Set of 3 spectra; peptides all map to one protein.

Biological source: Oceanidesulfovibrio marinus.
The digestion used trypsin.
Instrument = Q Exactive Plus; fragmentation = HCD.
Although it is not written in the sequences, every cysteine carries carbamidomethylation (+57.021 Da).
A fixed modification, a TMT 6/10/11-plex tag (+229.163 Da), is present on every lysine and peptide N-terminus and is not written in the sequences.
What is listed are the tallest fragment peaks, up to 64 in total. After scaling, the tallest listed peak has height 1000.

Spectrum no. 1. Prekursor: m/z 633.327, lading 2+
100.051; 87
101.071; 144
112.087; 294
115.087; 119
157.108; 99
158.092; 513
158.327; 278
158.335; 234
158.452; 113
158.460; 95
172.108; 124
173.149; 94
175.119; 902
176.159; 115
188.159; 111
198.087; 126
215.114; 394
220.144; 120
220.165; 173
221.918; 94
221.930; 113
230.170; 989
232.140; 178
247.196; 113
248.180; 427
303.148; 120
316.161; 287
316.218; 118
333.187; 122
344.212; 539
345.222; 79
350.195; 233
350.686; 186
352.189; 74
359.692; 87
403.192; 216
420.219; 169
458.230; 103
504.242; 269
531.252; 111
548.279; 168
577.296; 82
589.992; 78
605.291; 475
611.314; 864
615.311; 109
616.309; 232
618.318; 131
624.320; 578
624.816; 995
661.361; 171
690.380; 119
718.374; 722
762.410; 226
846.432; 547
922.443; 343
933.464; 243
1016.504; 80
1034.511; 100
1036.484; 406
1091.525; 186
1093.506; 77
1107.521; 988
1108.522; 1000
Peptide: NCTIQSTGR
Estimated confidence: confident, 99%
Matched peaks: {"y_1": 175.119, "y_2": 232.140, "y_3": 333.187, "y_4": 420.219, "y_5": 548.279, "y_6": 661.361, "y_7": 762.410, "y_8": 922.443, "b_1": 344.212, "b_2": 504.242, "b_3": 605.291, "b_4": 718.374, "b_5": 846.432, "b_6": 933.464, "b_7": 1034.511, "b_8": 1091.525, "y_1-H2O": 157.108, "y_1-NH3": 158.092, "y_2-NH3": 215.114, "y_3-NH3": 316.161, "y_4-NH3": 403.192, "y_5-NH3": 531.252, "b_7-H2O": 1016.504, "a_1": 316.218, "a_3": 577.296, "a_4": 690.380, "prec-H2O 2+": 624.320, "prec-NH3 2+": 624.816, "Q immonium": 101.071, "R-NH3 immonium": 112.087, "intact tag": 230.170}

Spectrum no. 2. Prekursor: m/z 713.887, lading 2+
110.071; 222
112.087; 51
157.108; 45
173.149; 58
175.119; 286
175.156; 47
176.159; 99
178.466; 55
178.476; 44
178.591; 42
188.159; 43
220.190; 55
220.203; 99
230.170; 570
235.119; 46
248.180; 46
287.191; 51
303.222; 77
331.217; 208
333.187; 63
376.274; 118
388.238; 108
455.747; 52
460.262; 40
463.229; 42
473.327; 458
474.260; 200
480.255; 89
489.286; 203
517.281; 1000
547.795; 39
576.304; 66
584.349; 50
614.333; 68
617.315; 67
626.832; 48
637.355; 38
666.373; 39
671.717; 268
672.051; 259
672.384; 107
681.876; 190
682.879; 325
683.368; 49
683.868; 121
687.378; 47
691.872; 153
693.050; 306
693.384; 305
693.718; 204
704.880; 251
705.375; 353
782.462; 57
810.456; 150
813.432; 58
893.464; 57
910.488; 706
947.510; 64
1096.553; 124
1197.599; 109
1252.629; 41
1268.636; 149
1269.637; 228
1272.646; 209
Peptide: TGEPPVHFGTR
Estimated confidence: confident, 99%
Matched peaks: {"y_1": 175.119, "y_3": 333.187, "y_4": 480.255, "y_5": 617.315, "y_7": 813.432, "y_8": 910.488, "y_8 2+": 455.747, "y_10": 1096.553, "b_1": 331.217, "b_2": 388.238, "b_3": 517.281, "b_4": 614.333, "b_6": 810.456, "b_7": 947.510, "b_7 2+": 474.260, "b_8 2+": 547.795, "b_9 2+": 576.304, "b_10 2+": 626.832, "y_1-H2O": 157.108, "y_4-NH3": 463.229, "y_8-NH3": 893.464, "a_1": 303.222, "a_3": 489.286, "a_6": 782.462, "prec-H2O 2+": 704.880, "prec-NH3 2+": 705.375, "H immonium": 110.071, "R-NH3 immonium": 112.087, "intact tag": 230.170}

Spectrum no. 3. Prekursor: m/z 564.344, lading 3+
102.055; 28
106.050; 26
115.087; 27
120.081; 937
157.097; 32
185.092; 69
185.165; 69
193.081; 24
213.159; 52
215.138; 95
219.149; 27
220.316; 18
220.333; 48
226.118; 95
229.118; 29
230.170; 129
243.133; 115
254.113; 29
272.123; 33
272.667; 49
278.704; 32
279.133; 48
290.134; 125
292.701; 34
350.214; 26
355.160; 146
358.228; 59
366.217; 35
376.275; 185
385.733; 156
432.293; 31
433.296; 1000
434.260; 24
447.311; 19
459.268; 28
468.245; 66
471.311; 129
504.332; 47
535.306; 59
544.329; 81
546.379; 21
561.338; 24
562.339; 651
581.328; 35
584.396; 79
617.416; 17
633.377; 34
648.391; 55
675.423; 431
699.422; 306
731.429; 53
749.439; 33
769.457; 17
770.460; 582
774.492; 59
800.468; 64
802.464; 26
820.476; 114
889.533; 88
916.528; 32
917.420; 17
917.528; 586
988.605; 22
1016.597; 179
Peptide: QLIDAFVLEGK
Estimated confidence: confident, 99%
Matched peaks: {"y_1": 376.275, "y_2": 433.296, "y_3": 562.339, "y_4": 675.423, "y_5": 774.492, "b_1": 358.228, "b_2": 471.311, "b_3": 584.396, "b_4": 699.422, "b_5": 770.460, "b_6": 917.528, "b_7": 1016.597, "y_3-H2O": 544.329, "y_3-H2O 2+": 272.667, "a_6": 889.533, "a_7": 988.605, "int(VL-CO)": 185.165, "int(VL)": 213.159, "int(LE-CO)": 215.138, "int(ID)": 229.118, "int(LE)": 243.133, "E immonium": 102.055, "F immonium": 120.081, "intact tag": 230.170}

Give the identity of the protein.
biotin carboxylase (DQK91_13285, A0A6P1ZGI6).

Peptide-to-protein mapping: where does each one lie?
TGEPPVHFGTR (233-243), NCTIQSTGR (244-252), QLIDAFVLEGK (438-448).

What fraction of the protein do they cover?
31 of 472 residues, which is 7%.